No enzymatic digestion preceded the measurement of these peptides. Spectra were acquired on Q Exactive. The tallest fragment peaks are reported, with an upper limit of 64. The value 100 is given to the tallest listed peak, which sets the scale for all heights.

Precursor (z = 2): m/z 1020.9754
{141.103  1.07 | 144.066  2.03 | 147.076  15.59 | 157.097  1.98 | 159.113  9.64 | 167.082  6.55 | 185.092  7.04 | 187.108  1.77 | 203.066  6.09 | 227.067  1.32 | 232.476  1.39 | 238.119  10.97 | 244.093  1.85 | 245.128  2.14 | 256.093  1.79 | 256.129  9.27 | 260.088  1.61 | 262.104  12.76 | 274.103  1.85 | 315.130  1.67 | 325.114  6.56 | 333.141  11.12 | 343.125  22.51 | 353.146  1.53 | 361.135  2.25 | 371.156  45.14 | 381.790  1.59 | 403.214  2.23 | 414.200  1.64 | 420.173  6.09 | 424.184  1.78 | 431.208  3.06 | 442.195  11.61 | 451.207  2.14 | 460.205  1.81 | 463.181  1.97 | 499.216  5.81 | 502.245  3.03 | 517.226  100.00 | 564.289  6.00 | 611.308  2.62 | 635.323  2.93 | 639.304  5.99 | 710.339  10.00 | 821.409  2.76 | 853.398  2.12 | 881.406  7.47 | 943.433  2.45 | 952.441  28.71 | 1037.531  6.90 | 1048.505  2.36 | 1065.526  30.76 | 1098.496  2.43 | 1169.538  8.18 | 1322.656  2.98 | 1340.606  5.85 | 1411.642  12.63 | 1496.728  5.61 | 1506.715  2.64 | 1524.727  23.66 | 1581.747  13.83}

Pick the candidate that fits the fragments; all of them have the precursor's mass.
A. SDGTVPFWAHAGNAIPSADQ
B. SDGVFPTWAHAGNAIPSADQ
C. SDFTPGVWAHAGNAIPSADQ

A fits best. Matched ions (b and y): 15 for A, 13 for B and 12 for C.

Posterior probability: 99%
Peak assignments: 147.076: y1 | 262.104: y2 | 333.141: y3 | 420.173: y4 | 517.226: y5 | 1581.747: y15 | 203.066: b2 | 260.088: b3 | 361.135: b4 | 460.205: b5 | 1098.496: b10 | 1169.538: b11 | 1340.606: b13 | 1411.642: b14 | 1524.727: b15 | 244.093: y2-18 | 315.130: y3-18 | 499.216: y5-18 | 343.125: b4-18 | 442.195: b5-18 | 1506.715: b15-18 | 1496.728: a15 | 157.097: internal PS-28 | 167.082: internal PS-18 | 185.092: internal PS | 238.119: internal PSA-18 | 245.128: internal PF | 256.093: internal DGT-18 | 256.129: internal PSA | 274.103: internal DGT | 371.156: internal PSAD | 431.208: internal PFW | 502.245: internal PFWA | 639.304: internal PFWAH | 710.339: internal PFWAHA